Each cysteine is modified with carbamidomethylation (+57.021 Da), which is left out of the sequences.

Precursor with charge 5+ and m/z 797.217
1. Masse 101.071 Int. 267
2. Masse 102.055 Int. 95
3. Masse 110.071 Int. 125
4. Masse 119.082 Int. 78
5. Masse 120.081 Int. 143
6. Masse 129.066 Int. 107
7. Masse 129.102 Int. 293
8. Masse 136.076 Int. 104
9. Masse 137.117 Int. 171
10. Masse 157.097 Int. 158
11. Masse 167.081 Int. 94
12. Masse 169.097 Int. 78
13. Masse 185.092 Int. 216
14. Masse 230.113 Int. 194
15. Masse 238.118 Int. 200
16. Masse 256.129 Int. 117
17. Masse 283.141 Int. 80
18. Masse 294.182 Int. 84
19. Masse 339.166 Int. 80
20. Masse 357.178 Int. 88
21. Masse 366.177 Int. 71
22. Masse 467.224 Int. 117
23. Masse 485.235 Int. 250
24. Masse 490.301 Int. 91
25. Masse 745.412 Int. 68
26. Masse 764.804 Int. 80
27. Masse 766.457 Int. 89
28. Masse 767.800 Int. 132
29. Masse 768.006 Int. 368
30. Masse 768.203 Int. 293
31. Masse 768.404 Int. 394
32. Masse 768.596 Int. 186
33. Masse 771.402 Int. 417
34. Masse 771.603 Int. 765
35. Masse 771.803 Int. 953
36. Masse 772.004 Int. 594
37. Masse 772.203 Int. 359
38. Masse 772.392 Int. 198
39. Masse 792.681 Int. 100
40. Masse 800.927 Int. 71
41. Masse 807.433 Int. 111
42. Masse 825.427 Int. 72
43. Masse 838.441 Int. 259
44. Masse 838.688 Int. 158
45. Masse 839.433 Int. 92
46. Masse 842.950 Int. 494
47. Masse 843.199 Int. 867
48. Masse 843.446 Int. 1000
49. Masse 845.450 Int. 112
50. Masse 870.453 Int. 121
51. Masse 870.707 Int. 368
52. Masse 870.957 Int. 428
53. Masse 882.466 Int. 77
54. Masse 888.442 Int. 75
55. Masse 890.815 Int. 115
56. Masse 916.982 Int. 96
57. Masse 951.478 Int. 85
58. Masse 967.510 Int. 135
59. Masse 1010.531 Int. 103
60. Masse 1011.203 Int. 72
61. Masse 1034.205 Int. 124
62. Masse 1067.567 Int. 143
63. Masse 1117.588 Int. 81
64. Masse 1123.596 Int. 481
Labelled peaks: 101.07 a2, 102.06 imm E, 110.07 imm H, 120.08 imm F, 129.07 b2, 129.10 y1-H2O, 294.18 y2, 366.18 b5-H2O, 467.22 b6-H2O, 485.24 b6, 490.30 y4, 745.41 y18^3+, 771.40 y34^5+, 771.60 y34^5+ iso1, 771.80 y34^5+ iso2, 772.00 y34^5+ iso3, 807.43 y20^3+, 890.82 y22^3+, 1067.57 y27^3+, 1123.60 y29^3+
Ranked matches:
  GAPSATQPATAETQHIADQVRSQLEEKENKKFPVFK with an M+1 precursor | very likely
Modified residues: none; Formula: C174H278N50O57; Intensity explained: 38%; Bond coverage: 9 of 35; Taxon: Homo sapiens; Observed mass: 3981.049 Da (M+1 peak); Residues whose order the peaks leave open: G1-A2, P3-T6, P8-A9, T10-Q14, H15-I16, A17-D18, Q19-F32, P33-V34, F35-K36

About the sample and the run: The sample comes from Homo sapiens. The sample: strain: MCF-7; material: cell lysate; method: SILAC, Q Exactive; silac pair: MCF-7 vs MCF-7 control. These are HCD spectra.